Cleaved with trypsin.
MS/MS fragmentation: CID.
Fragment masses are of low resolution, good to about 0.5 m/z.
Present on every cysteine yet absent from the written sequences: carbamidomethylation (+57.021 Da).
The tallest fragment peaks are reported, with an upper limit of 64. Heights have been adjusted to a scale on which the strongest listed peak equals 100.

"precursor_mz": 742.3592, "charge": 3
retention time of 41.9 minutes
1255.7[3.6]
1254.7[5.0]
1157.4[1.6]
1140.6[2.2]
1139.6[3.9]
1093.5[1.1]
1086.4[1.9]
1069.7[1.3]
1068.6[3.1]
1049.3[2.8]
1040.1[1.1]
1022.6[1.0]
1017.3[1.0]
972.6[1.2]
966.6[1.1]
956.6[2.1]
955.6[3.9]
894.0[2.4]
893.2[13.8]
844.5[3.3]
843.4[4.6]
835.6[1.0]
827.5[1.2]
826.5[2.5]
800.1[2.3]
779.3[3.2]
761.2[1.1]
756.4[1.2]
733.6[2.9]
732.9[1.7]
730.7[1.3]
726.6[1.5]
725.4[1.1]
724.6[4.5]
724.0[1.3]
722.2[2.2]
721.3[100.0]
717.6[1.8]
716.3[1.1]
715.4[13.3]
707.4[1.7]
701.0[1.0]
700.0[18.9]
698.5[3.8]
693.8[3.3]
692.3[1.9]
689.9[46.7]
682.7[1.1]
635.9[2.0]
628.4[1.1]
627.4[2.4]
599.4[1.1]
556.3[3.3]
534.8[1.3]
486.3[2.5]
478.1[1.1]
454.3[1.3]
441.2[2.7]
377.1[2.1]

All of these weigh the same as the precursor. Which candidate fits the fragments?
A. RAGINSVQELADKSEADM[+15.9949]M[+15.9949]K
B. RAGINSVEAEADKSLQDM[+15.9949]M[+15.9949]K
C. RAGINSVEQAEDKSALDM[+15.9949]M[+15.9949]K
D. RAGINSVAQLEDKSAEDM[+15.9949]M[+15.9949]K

Answer: A

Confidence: 0.99
Assignments:
y12(2+): 700.0
b17(2+): 893.2
b12: 1254.7
y7: 843.4
b9: 955.6
b7: 698.5
b12 iso1: 1255.7
y4: 556.3
y3: 441.2
y8(2+): 486.3
b8: 826.5
b15(2+): 800.1
b9 iso1: 956.6
y11(2+): 635.9
b8 iso1: 827.5